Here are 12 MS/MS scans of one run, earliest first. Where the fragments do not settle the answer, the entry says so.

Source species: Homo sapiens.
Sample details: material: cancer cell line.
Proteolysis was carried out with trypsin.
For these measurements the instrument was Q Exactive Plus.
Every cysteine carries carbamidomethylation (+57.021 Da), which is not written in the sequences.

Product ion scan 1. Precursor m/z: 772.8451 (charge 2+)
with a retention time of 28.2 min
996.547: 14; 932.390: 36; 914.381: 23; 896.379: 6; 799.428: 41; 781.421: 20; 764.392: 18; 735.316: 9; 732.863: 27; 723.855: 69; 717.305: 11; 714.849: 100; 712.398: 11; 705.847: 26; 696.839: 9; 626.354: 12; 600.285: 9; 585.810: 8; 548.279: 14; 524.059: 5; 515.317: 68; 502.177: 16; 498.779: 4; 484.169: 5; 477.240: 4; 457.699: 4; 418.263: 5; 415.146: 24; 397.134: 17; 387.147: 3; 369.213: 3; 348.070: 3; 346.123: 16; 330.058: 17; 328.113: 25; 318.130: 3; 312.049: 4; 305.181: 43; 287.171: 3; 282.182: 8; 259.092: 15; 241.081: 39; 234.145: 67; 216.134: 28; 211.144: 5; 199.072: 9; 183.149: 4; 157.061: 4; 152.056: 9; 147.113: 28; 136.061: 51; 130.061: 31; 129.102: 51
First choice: (+42.01)-SESSSKSS(+79.97)QPLASK
Estimated confidence: 0.98
Identified fragments: 147.113 is y1+, 234.145 is y2+, 305.181 is y3+, 418.263 is y4+, 515.317 is y5+, 600.285 is y11++, 259.092 is b2+, 346.123 is b3+, 735.316 is b7+, 129.102 is y1-H2O+, 216.134 is y2-H2O+, 287.171 is y3-H2O+, 626.354 is y6-NH3+, 712.398 is y7-H3PO4+, 799.428 is y8-H3PO4+, 241.081 is b2-H2O+, 328.113 is b3-H2O+, 415.146 is b4-H2O+, 502.177 is b5-H2O+, 717.305 is b7-H2O+, 932.390 is b9-H3PO4+, 318.130 is a3+, 723.855 is parent-H3PO4++, 183.149 is PL-CO internal, 211.144 is PL internal, 282.182 is PLA internal, 369.213 is PLAS internal

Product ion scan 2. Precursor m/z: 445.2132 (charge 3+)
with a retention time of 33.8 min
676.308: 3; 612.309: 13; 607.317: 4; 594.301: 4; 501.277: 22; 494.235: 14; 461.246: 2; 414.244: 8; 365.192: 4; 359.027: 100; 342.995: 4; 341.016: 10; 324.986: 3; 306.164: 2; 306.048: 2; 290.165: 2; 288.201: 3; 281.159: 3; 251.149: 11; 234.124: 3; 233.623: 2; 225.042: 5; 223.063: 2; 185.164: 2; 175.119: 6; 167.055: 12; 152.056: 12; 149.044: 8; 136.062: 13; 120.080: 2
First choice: LHNELQSGS(+79.97)LR
Estimated confidence: 0.75
Not ruled out: LHNELQS(+79.97)GSLR (confidence 0.20)
The fragments leave the site open.
Identified fragments (first sequence): 175.119 is y1+, 288.201 is y2+, 251.149 is b2+, 365.192 is b3+, 494.235 is b4+, 607.317 is b5+, 414.244 is y4-H3PO4+, 501.277 is y5-H3PO4+

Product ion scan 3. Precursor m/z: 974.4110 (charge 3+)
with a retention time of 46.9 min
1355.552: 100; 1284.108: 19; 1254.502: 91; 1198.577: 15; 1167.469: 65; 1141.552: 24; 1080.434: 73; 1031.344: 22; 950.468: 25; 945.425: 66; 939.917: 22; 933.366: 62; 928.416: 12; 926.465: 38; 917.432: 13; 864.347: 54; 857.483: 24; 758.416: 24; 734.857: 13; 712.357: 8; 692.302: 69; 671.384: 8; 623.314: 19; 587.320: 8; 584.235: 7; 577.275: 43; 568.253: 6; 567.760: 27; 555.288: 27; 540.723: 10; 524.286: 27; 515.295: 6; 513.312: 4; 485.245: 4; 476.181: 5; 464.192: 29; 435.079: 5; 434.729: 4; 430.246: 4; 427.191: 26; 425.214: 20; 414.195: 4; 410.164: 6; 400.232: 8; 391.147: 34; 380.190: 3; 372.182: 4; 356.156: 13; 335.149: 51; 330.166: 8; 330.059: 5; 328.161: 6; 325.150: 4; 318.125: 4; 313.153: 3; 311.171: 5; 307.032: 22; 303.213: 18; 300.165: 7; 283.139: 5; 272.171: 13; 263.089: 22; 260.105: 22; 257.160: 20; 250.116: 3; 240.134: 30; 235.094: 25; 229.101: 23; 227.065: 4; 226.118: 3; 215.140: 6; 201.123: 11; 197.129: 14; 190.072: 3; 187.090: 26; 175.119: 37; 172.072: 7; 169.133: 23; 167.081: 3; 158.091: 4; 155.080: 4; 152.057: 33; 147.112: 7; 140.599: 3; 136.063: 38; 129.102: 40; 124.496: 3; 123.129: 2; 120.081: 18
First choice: MMQKPGSNAPVGGNVTSSFS(+79.97)GDDLECR
Estimated confidence: 0.99
Identified fragments: 175.119 is y1+, 335.149 is y2+, 464.192 is y3+, 577.275 is y4+, 692.302 is y5+, 864.347 is y7+, 1031.344 is y8+, 263.089 is b2+, 391.147 is b3+, 945.425 is b9+, 1141.552 is b11+, 1198.577 is b12+, 734.857 is b15++, 158.091 is y1-NH3+, 318.125 is y2-NH3+, 933.366 is y8-H3PO4+, 1080.434 is y9-H3PO4+, 540.723 is y9-H3PO4++, 1167.469 is y10-H3PO4+, 584.235 is y10-H3PO4++, 1254.502 is y11-H3PO4+, 1355.552 is y12-H3PO4+, 939.917 is y18-H3PO4++, 328.161 is b6-H2O++, 235.094 is a2+, 917.432 is a9+, 155.080 is PG internal, 169.133 is PV-CO internal, 172.072 is GN internal, 197.129 is PV internal, 201.123 is VT internal, 257.160 is QK internal, 260.105 is MQ internal, 283.139 is NAP internal, 311.171 is PVGG internal, 356.156 is PGSN internal, 425.214 is PVGGN internal, 427.191 is PGSNA internal, 524.286 is PVGGNV internal, 120.081 is imm. F

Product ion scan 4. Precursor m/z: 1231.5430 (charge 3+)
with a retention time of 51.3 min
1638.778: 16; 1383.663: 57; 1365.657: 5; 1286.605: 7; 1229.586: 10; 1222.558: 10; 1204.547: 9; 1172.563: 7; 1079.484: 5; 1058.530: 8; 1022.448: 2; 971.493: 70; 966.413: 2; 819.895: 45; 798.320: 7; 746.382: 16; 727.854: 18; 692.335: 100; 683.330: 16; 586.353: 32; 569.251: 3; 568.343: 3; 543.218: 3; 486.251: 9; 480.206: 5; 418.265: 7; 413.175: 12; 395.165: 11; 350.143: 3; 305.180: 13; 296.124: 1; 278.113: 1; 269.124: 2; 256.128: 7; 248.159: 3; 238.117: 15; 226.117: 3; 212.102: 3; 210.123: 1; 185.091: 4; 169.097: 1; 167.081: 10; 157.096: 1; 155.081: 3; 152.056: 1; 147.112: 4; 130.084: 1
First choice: (+42.01)-AEPSAATQSHSISS(+79.97)SSFGAEPSAPGGGGSPGACPALGTK
Estimated confidence: 0.25
Not ruled out: (+42.01)-AEPSAATQSHSISSS(+79.97)SFGAEPSAPGGGGSPGACPALGTK (confidence 0.20); (+42.01)-AEPSAATQSHSISSSS(+79.97)FGAEPSAPGGGGSPGACPALGTK (confidence 0.20); (+42.01)-AEPSAATQSHSIS(+79.97)SSSFGAEPSAPGGGGSPGACPALGTK (confidence 0.10)
The fragments leave the site open.
Identified fragments (first sequence): 147.112 is y1+, 248.159 is y2+, 305.180 is y3+, 418.265 is y4+, 586.353 is y6+, 746.382 is y7+, 971.493 is y10+, 486.251 is y10++, 1058.530 is y11+, 1172.563 is y13+, 1229.586 is y14+, 1286.605 is y15+, 1383.663 is y16+, 692.335 is y16++, 727.854 is y17++, 1638.778 is y19+, 819.895 is y19++, 569.251 is b6+, 1022.448 is b10+, 1222.558 is b12+, 130.084 is y1-NH3+, 568.343 is y6-H2O+, 1365.657 is y16-H2O+, 683.330 is y16-H2O++, 480.206 is b5-H2O+, 1204.547 is b12-H2O+, 155.081 is PG internal, 157.096 is PS-CO internal, 167.081 is PS-H2O internal, 169.097 is AP internal, 185.091 is PS internal, 212.102 is PGG internal, 226.117 is APG internal, 238.117 is PSA-H2O internal, 256.128 is PSA internal, 269.124 is PGGG internal, 413.175 is PGGGGS internal

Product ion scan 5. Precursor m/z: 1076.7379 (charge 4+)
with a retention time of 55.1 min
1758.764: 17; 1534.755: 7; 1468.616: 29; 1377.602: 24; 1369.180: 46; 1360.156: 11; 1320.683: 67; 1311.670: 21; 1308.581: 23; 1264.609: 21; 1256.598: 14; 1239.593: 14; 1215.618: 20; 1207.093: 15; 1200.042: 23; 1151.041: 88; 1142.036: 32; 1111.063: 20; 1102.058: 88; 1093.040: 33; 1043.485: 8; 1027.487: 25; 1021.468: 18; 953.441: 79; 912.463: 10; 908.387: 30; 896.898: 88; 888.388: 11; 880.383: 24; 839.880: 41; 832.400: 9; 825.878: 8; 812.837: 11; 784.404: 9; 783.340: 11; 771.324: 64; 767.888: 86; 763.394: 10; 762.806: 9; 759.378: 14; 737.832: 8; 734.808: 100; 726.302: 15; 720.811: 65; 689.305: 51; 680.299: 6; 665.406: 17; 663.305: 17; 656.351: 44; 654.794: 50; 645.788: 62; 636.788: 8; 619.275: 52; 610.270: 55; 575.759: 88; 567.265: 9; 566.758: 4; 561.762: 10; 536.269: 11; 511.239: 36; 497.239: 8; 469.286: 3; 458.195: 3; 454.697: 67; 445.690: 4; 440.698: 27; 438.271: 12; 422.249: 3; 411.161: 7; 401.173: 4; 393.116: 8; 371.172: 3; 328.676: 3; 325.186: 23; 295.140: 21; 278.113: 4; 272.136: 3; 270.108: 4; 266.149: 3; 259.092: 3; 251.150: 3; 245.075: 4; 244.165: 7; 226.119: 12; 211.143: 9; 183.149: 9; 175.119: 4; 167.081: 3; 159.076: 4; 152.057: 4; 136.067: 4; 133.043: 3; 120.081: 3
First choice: DREGPTDHLESACPLNLPLQNNHTAADMYLS(+79.97)PVRS(+79.97)PK
Estimated confidence: 0.85
Not ruled out: DREGPTDHLESACPLNLPLQNNHTAADMY(+79.97)LSPVRS(+79.97)PK (confidence 0.10)
The fragments leave the site open.
Identified fragments (first sequence): 244.165 is y2+, 411.161 is y3+, 567.265 is y4+, 763.394 is y6+, 1200.042 is y20++, 272.136 is b2+, 401.173 is b3+, 458.195 is b4+, 771.324 is b7+, 908.387 is b8+, 454.697 is b8++, 1021.468 is b9+, 511.239 is b9++, 575.759 is b10++, 619.275 is b11++, 1308.581 is b12+, 654.794 is b12++, 1468.616 is b13+, 734.808 is b13++, 783.340 is b14++, 839.880 is b15++, 896.898 is b16++, 953.441 is b17++, 469.286 is y4-H3PO4+, 665.406 is y6-H3PO4+, 832.400 is y7-H3PO4+, 1239.593 is y10-H3PO4+, 1151.041 is y20-H3PO4++, 1264.609 is y22-H3PO4++, 445.690 is b8-H2O++, 566.758 is b10-H2O++, 610.270 is b11-H2O++, 645.788 is b12-H2O++, 726.302 is b13-NH3++, 888.388 is b16-NH3++, 159.076 is SA internal, 183.149 is PL-CO internal, 211.143 is PL internal, 251.150 is HL internal, 325.186 is PLN internal, 371.172 is CPL internal, 438.271 is PLNL internal, 133.043 is imm. C(cam)

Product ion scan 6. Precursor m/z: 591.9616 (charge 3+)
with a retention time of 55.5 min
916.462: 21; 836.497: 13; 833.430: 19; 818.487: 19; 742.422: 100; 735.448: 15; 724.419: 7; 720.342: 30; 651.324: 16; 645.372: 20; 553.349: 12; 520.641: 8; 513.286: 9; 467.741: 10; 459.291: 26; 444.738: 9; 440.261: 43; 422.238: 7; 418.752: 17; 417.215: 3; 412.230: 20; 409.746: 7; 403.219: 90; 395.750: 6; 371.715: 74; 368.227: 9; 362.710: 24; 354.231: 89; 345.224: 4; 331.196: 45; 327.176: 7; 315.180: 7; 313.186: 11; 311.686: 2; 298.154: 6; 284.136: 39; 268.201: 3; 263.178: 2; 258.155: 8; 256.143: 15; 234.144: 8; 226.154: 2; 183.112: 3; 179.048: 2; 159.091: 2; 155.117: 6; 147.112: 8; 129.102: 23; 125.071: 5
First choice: RTS(+79.97)IIS(+79.97)LTPWKPSK
Estimated confidence: 0.95
Identified fragments: 147.112 is y1+, 234.144 is y2+, 331.196 is y3+, 459.291 is y4+, 645.372 is y5+, 742.422 is y6+, 371.715 is y6++, 422.238 is y7++, 258.155 is b2+, 651.324 is b5+, 129.102 is y1-H2O+, 313.186 is y3-H2O+, 724.419 is y6-H2O+, 362.710 is y6-H2O++, 513.286 is y9-H3PO4++, 327.176 is b3-H3PO4+, 440.261 is b4-H3PO4+, 553.349 is b5-H3PO4+, 720.342 is b6-H3PO4+, 833.430 is b7-H3PO4+, 417.215 is b7-H3PO4++, 467.741 is b8-H3PO4++, 226.154 is KP internal, 256.143 is PW-CO internal, 284.136 is PW internal, 315.180 is WK internal, 412.230 is PWK internal, 159.091 is imm. W

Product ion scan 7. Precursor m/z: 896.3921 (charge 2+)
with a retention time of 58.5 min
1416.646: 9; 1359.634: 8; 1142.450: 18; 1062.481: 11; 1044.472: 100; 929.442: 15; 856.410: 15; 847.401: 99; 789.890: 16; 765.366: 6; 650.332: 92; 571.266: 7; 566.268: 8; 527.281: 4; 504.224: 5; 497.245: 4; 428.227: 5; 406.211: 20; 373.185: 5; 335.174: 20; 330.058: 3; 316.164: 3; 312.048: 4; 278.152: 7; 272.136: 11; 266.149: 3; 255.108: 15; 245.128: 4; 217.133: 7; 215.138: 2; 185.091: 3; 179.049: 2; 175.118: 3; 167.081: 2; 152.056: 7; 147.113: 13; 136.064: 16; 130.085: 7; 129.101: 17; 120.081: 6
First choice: DRPQS(+79.97)SIYDPFAGMK
Estimated confidence: 0.55
Not ruled out: DRPQSS(+79.97)IYDPFAGMK (confidence 0.40)
The fragments leave the site open.
Identified fragments (first sequence): 147.113 is y1+, 278.152 is y2+, 335.174 is y3+, 406.211 is y4+, 650.332 is y6+, 765.366 is y7+, 272.136 is b2+, 497.245 is b4+, 1142.450 is b9+, 129.101 is y1-H2O+, 130.085 is y1-NH3+, 789.890 is y14-H3PO4++, 255.108 is b2-NH3+, 566.268 is b5-H3PO4+, 929.442 is b8-H3PO4+, 1044.472 is b9-H3PO4+, 571.266 is b10-H3PO4++, 1359.634 is b12-H3PO4+, 1416.646 is b13-H3PO4+, 847.401 is parent-H3PO4++, 217.133 is PF-CO internal, 245.128 is PF internal, 316.164 is PFA internal, 373.185 is PFAG internal, 504.224 is PFAGM internal, 120.081 is imm. F

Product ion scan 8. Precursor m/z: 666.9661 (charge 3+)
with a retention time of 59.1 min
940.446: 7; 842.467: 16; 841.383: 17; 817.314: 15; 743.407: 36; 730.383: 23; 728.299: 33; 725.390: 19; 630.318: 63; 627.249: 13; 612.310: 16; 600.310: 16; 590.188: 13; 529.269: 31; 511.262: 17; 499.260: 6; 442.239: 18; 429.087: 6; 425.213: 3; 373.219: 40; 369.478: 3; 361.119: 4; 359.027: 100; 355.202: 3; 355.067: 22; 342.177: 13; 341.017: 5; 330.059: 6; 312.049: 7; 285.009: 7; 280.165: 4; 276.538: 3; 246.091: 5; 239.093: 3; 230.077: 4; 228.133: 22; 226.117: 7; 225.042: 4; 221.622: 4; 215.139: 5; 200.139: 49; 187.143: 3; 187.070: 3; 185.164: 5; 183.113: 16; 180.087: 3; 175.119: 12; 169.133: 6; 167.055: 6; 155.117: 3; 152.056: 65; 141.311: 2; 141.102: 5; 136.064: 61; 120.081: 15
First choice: NINMDNDLEVLTSS(+79.97)PTR
Estimated confidence: 0.98
Identified fragments: 175.119 is y1+, 373.219 is y3+, 627.249 is y5+, 728.299 is y6+, 841.383 is y7+, 940.446 is y8+, 228.133 is b2+, 342.177 is b3+, 817.314 is b7+, 442.239 is y4-H3PO4+, 221.622 is y4-H3PO4++, 529.269 is y5-H3PO4+, 630.318 is y6-H3PO4+, 743.407 is y7-H3PO4+, 842.467 is y8-H3PO4+, 600.310 is y11-H3PO4++, 200.139 is a2+, 187.143 is LT-CO internal, 215.139 is LT internal, 230.077 is DN internal, 246.091 is NM internal, 361.119 is NMD internal

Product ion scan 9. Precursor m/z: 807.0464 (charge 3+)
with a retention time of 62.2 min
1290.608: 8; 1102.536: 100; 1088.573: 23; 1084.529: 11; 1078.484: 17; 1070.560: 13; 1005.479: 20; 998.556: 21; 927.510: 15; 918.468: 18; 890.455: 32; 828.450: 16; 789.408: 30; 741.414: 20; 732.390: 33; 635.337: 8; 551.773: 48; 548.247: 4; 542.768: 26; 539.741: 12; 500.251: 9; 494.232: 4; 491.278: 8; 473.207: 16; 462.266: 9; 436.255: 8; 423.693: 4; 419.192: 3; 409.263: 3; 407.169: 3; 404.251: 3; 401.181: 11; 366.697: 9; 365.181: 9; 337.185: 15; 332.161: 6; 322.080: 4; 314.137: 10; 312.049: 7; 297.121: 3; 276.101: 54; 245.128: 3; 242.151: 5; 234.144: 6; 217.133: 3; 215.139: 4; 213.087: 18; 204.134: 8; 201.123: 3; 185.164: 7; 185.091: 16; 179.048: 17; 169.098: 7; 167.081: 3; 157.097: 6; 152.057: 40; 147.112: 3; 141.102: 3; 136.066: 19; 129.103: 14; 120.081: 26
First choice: GSST(+79.97)PPGPIAALGMPDTGPGSSSLGK
Estimated confidence: 0.65
Not ruled out: GSS(+79.97)TPPGPIAALGMPDTGPGSSSLGK (confidence 0.20); GS(+79.97)STPPGPIAALGMPDTGPGSSSLGK (confidence 0.10)
The fragments leave the site open.
Identified fragments (first sequence): 147.112 is y1+, 204.134 is y2+, 404.251 is y4+, 491.278 is y5+, 635.337 is y7+, 732.390 is y8+, 366.697 is y8++, 789.408 is y9+, 890.455 is y10+, 1005.479 is y11+, 1102.536 is y12+, 551.773 is y12++, 1290.608 is y14+, 129.103 is y1-H2O+, 494.232 is y11-H2O++, 1084.529 is y12-H2O+, 542.768 is y12-H2O++, 918.468 is b11-H3PO4+, 1088.573 is b13-H3PO4+, 185.091 is PD-CO internal, 201.123 is SL internal, 213.087 is PD internal, 242.151 is ALG internal, 314.137 is PDT internal, 436.255 is PGPIA internal

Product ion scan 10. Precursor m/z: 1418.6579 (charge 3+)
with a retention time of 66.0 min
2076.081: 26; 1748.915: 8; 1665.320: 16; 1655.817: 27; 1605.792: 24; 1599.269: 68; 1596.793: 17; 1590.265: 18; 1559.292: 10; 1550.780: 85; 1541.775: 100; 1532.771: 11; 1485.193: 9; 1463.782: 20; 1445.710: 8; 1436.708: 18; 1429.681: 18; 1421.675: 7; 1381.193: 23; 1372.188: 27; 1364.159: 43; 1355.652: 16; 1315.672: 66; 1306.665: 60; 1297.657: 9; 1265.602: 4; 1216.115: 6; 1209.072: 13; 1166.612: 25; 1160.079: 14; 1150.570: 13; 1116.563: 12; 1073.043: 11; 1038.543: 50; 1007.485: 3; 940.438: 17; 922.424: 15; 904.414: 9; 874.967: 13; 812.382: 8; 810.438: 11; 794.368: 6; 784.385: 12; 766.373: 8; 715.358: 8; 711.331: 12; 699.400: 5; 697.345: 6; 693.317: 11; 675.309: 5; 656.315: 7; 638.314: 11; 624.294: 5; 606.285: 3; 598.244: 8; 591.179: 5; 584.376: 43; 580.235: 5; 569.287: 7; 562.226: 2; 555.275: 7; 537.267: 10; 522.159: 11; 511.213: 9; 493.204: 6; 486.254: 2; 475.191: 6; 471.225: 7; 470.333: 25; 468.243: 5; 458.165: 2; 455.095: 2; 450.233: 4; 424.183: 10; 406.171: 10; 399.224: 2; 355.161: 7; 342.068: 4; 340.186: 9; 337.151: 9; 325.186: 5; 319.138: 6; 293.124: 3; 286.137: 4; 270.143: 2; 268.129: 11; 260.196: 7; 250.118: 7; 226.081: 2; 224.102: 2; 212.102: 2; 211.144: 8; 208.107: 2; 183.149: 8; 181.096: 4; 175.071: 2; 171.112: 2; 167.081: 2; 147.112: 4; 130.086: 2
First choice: SSS(+79.97)PTSSLTQPIEMPTLSSS(+79.97)PTEERPTVGPGQQDNPLLK
Estimated confidence: 0.75
Not ruled out: S(+79.97)SSPTSSLTQPIEMPTLSSS(+79.97)PTEERPTVGPGQQDNPLLK (confidence 0.10)
The fragments leave the site open.
Identified fragments (first sequence): 147.112 is y1+, 260.196 is y2+, 470.333 is y4+, 584.376 is y5+, 699.400 is y6+, 1166.612 is y11+, 1463.782 is y14+, 810.438 is y15++, 1748.915 is y16+, 874.967 is y16++, 2076.081 is y19+, 1038.543 is y19++, 1209.072 is y22++, 1265.602 is y23++, 175.071 is b2+, 342.068 is b3+, 130.086 is y1-NH3+, 1073.043 is y20-H3PO4++, 1116.563 is y21-H3PO4++, 1160.079 is y22-H3PO4++, 1315.672 is y25-H3PO4++, 1355.652 is y25-H2O++, 1381.193 is y26-H3PO4++, 1421.675 is y26-NH3++, 1445.710 is y27-H3PO4++, 1550.780 is y29-H3PO4++, 1665.320 is y31-H3PO4++, 522.159 is b5-H2O+, 212.102 is GPG internal, 268.129 is PTS-H2O internal, 286.137 is PTS internal, 325.186 is NPL internal, 340.186 is PIE internal, 399.224 is PTLS internal, 468.243 is QPIE internal, 471.225 is PIEM internal, 486.254 is PTSSL internal

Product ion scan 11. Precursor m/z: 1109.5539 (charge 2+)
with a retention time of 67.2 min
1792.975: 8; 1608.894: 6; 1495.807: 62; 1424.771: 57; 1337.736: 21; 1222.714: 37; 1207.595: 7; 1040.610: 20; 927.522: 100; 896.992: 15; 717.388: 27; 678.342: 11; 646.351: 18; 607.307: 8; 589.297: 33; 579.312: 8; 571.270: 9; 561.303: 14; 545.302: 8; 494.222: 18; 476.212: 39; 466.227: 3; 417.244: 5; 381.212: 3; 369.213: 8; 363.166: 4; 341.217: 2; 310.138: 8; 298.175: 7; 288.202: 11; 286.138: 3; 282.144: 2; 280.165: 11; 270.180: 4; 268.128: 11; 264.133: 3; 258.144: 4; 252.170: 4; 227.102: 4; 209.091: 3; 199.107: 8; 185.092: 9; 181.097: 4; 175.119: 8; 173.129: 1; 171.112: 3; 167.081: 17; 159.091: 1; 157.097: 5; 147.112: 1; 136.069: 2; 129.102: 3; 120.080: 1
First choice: EPTPSIASDIS(+79.97)LPIATQELR
Estimated confidence: 0.99
Identified fragments: 175.119 is y1+, 288.202 is y2+, 417.244 is y3+, 545.302 is y4+, 646.351 is y5+, 717.388 is y6+, 927.522 is y8+, 1040.610 is y9+, 1207.595 is y10+, 227.102 is b2+, 1222.714 is y11-H3PO4+, 1337.736 is y12-H3PO4+, 1424.771 is y13-H3PO4+, 1495.807 is y14-H3PO4+, 1608.894 is y15-H3PO4+, 1792.975 is y17-H3PO4+, 896.992 is y17-H3PO4++, 209.091 is b2-H2O+, 310.138 is b3-H2O+, 494.222 is b5-H2O+, 607.307 is b6-H2O+, 678.342 is b7-H2O+, 199.107 is a2+, 157.097 is PS-CO internal, 167.081 is PS-H2O internal, 185.092 is PS internal, 268.128 is TPS-H2O internal, 280.165 is PSI-H2O internal, 286.138 is TPS internal, 298.175 is PSI internal, 369.213 is PSIA internal, 571.270 is PSIASD internal

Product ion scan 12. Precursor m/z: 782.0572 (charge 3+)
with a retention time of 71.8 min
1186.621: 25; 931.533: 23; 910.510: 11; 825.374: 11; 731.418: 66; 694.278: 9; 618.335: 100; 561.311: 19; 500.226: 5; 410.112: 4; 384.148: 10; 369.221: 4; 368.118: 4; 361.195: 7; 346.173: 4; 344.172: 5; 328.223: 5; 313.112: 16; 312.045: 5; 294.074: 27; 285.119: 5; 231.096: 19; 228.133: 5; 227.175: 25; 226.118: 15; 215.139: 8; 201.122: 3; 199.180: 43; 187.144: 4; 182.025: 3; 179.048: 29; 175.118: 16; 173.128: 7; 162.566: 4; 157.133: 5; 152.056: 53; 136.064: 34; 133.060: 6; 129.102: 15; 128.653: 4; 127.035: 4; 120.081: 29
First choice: LLTEVDFNKS(+79.97)DASLLGSLWR
Estimated confidence: 0.85
Identified fragments: 175.118 is y1+, 361.195 is y2+, 561.311 is y4+, 618.335 is y5+, 731.418 is y6+, 931.533 is y8+, 227.175 is b2+, 328.223 is b3+, 344.172 is y2-NH3+, 1186.621 is y11-H3PO4+, 199.180 is a2+, 173.128 is SL-CO internal, 187.144 is LT-CO internal, 201.122 is SL internal, 215.139 is LT internal, 231.096 is TE internal, 120.081 is imm. F